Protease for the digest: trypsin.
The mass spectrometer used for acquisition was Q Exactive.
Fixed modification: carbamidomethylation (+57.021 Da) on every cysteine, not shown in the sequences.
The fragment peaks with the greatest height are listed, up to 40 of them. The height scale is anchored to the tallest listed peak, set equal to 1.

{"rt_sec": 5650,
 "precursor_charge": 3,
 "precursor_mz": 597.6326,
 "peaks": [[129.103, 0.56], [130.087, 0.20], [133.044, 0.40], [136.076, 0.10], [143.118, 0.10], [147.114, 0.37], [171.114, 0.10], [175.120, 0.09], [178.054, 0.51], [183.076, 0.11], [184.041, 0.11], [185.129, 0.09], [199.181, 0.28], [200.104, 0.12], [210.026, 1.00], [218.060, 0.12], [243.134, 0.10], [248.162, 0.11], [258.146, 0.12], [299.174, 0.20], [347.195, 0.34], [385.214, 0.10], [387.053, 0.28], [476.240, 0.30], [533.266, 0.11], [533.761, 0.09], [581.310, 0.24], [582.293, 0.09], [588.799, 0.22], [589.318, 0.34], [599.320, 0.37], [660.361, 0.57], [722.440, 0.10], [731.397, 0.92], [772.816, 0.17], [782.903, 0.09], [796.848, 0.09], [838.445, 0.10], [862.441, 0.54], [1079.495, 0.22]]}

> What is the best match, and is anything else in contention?
QAVTAAGLGCMAALEAEK
Estimated confidence: very strong, 99%

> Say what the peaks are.
y1-H2O 129.103; y1-NH3 130.087; immonium C(cam) 133.044; AV-CO internal 143.118; y1 147.114; AV internal 171.114; b2-NH3 183.076; AL internal 185.129; b2 200.104; GC internal 218.060; LE internal 243.134; y2-H2O 258.146; b3 299.174; y3 347.195; AALE internal 385.214; y4 476.240; b7-H2O 581.310; b7-NH3 582.293; y5 589.318; b7 599.320; y6 660.361; y7 731.397; y8 862.441; y10 1079.495

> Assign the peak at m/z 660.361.
m/z 660.361: y6, the last 6 residues (ALEAEK), charge 1+.

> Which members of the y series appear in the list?
y1, y3, y4, y5, y6, y7, y8 and y10.

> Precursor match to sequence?
The m/z should be 597.6307 in theory, so the error is +3.2 ppm.